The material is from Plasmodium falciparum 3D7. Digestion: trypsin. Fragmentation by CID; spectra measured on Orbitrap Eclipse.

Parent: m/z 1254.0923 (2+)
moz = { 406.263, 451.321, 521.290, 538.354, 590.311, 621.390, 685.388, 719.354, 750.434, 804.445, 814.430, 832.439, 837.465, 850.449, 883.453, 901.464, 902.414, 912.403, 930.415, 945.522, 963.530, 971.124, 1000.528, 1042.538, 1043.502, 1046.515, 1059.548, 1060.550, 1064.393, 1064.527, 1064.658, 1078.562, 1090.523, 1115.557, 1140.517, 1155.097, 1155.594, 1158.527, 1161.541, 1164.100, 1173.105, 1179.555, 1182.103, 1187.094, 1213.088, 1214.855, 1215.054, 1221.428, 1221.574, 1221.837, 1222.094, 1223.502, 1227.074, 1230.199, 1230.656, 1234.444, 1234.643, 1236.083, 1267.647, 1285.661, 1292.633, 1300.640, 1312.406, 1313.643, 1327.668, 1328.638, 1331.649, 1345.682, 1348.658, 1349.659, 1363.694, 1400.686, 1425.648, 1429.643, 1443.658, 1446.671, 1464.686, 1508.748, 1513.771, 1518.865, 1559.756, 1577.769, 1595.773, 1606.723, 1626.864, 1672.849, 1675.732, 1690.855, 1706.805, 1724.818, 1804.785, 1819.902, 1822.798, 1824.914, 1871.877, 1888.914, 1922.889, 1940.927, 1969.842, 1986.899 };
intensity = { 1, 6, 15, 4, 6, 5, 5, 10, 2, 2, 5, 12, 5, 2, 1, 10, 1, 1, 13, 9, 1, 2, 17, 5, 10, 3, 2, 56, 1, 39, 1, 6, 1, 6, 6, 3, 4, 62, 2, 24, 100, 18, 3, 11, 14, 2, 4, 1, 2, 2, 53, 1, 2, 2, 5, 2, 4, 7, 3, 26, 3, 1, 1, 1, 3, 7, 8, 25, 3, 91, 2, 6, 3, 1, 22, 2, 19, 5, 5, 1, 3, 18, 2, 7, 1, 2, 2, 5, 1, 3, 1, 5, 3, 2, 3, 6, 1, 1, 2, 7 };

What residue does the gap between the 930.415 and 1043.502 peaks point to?
The difference is 113.087, which corresponds to leucine or isoleucine (L/I), residue mass 113.084.

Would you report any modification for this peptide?
Yes, it bears a TMTpro tag on the N-terminus, phosphorylation on S3, oxidation on M14 and a TMTpro tag on K16.

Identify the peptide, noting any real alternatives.
(tmtpro)-TDS(ph)EILDGLDYSEM(ox)SK(tmtpro) - 99%

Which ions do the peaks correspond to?
406.263 is b1 | 451.321 is y1 | 521.290 is b2 | 538.354 is y2 | 590.311 is b3-H3PO4 | 621.390 is y3-CH4SO | 685.388 is y3 | 719.354 is b4-H3PO4 | 750.434 is y4-CH4SO | 814.430 is y4 | 832.439 is b5-H3PO4 | 837.465 is y5-CH4SO | 883.453 is y5-H2O | 901.464 is y5 | 912.403 is b5-H2O | 930.415 is b5 | 945.522 is b6-H3PO4 | 1000.528 is y6-CH4SO | 1043.502 is b6 | 1046.515 is y6-H2O | 1060.550 is b7-H3PO4 | 1064.527 is y6 | 1115.557 is y7-CH4SO | 1140.517 is b7-H2O | 1158.527 is b7 | 1161.541 is y7-H2O | 1179.555 is y7 | 1222.094 is p-CH4SO 2+ | 1230.656 is b9-H3PO4 | 1285.661 is y9-CH4SO | 1292.633 is y8 | 1300.640 is a9 | 1328.638 is b9 | 1331.649 is y9-H2O | 1345.682 is b10-H3PO4 | 1349.659 is y9 | 1400.686 is y10-CH4SO | 1425.648 is b10-H2O | 1443.658 is b10 | 1446.671 is y10-H2O | 1464.686 is y10 | 1508.748 is b11-H3PO4 | 1513.771 is y11-CH4SO | 1559.756 is y11-H2O | 1577.769 is y11 | 1595.773 is b12-H3PO4 | 1606.723 is b11 | 1626.864 is y12-CH4SO | 1672.849 is y12-H2O | 1675.732 is b12-H2O | 1690.855 is y12 | 1724.818 is b13-H3PO4 | 1804.785 is b13-H2O | 1819.902 is y13 | 1822.798 is b13 | 1888.914 is y14-H3PO4 | 1922.889 is y14-CH4SO | 1969.842 is b14 | 1986.899 is y14

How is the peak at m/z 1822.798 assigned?
m/z 1822.798 = b13; the first 13 residues (TDSEILDGLDYSE), charge 1+.

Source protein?
cAMP-dependent protein kinase regulatory subunit (PF3D7_1223100, Q7KQK0), residues 81 to 96.

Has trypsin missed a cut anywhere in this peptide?
There are none.

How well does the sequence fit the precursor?
Theoretical m/z 1254.0914; mass error +0.7 ppm.